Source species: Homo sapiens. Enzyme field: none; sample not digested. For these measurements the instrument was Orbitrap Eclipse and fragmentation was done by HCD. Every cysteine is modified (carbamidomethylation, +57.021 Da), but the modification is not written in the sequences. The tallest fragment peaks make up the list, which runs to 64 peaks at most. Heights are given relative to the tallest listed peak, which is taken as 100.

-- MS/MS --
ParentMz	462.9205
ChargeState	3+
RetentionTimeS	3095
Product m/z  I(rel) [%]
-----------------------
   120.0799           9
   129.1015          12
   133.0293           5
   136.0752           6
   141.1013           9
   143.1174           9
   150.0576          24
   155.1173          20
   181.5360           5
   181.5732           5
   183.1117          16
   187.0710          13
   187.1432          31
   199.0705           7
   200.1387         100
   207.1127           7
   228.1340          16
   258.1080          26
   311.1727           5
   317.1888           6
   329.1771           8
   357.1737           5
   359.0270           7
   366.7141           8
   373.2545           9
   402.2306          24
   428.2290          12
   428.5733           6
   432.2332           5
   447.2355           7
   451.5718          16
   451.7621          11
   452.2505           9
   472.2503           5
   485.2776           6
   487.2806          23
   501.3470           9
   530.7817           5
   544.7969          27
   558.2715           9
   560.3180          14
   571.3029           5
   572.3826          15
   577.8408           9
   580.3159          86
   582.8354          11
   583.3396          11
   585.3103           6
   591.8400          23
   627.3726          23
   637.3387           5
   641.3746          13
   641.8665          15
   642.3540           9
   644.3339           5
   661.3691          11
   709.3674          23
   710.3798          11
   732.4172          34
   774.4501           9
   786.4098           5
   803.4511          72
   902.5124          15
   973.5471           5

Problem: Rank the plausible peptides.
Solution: NIADAVACAKRVV [confident]

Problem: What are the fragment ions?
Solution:
internal AD: 187.0710
a2+: 200.1387
b2+: 228.1340
internal ADA: 258.1080
internal ADAV: 357.1737
y6++: 366.7141
y3+: 373.2545
y7++: 402.2306
y8++: 451.7621
y9++: 487.2806
y4+: 501.3470
y10++: 544.7969
y11-H2O++: 571.3029
y5+: 572.3826
y11++: 580.3159
b7-H2O+: 637.3387
y6+: 732.4172
y7+: 803.4511
y8+: 902.5124
y9+: 973.5471

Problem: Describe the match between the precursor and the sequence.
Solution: Using the theoretical m/z of 462.9222, one obtains an error of -3.8 ppm.

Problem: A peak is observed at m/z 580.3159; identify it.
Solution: m/z 580.3159 is assigned as y11++, that is, the last 11 residues (ADAVACAKRVV), charge 2+.